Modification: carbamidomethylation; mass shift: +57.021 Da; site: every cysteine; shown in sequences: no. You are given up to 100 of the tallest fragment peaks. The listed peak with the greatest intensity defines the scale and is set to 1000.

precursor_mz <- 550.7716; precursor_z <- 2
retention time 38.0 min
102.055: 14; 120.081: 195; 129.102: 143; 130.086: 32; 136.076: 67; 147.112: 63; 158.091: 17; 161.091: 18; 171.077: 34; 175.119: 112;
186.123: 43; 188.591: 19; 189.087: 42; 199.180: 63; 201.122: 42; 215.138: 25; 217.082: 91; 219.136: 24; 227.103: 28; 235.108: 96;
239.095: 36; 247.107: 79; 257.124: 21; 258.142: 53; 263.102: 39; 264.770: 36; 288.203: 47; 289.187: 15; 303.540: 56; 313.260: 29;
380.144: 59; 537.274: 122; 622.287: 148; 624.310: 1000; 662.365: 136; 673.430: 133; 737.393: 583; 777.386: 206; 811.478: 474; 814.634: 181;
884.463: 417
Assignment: TDFISFNTR [0.99]
PTMs: none; Molecular formula: C49H73N13O16; Monoisotopic mass: 1099.5298 Da; Precursor error: -1.1 ppm; Explained intensity: 55%; Backbone bonds with an ion: 5 of 8; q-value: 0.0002; Source protein: Uncharacterized protein (CHLRE_03g183050v5, A8JH76); Neutral mass: 1099.529 Da; Order not shown by the fragments: T1-D2, F6-T8
Matched peaks: 120.081 = immonium F, 158.091 = y1-NH3, 175.119 = y1, 189.087 = a2, 201.122 = IS internal, 217.082 = b2, 235.108 = SF internal, 263.102 = DF internal, 537.274 = y4, 624.310 = y5, 737.393 = y6, 884.463 = y7

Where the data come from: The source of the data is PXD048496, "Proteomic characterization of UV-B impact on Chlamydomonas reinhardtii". The sample under study is from Chlamydomonas reinhardtii. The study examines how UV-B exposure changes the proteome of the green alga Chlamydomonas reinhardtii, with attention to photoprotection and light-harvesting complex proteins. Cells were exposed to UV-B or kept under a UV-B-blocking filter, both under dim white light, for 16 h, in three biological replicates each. Sample details: material: cells, membrane-enriched pellet; treatment: UV-B; time: 16 h; medium: High Salt Medium. enzyme=trypsin. The instrument was Q Exactive HF.